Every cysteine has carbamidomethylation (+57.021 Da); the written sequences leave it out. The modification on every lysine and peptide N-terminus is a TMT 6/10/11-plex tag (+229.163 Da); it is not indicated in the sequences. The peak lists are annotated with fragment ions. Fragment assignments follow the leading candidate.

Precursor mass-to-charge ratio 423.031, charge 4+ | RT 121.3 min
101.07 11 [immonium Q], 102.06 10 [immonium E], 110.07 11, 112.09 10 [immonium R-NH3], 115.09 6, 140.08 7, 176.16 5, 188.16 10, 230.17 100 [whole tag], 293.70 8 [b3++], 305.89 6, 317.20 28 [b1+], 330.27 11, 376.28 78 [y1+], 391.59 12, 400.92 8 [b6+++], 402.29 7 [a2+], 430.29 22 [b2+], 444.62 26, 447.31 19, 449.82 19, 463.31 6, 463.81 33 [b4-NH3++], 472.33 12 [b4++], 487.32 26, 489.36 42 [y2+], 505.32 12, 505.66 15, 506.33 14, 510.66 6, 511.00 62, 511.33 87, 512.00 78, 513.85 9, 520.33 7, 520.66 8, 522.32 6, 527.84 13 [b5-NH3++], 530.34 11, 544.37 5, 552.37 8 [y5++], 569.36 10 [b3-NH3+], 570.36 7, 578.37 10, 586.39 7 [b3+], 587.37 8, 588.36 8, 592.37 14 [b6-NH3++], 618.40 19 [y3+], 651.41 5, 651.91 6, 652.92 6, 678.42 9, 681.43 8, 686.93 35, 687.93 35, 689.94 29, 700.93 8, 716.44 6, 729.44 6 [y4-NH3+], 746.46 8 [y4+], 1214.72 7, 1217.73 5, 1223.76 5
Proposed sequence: SLRKQELK
Certainty: near certain, 99%
Not ruled out: none
Mods: only the fixed ones
Calculated mass: 1688.0917 Da
Share of listed intensity explained: 40%
Protein: Ribosomal L1 domain-containing protein 1 (Rsl1d1, Q8BVY0)
Residues: 279-286
Species: Mus musculus
Precursor neutral mass: 1688.095 Da
Order not fixed by the main ion series: none

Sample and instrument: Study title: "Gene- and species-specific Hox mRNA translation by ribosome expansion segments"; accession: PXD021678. Taxon: Mus musculus. The proteins underwent trypsin digestion. Fragment spectra were generated by HCD and measured on LTQ Orbitrap Elite.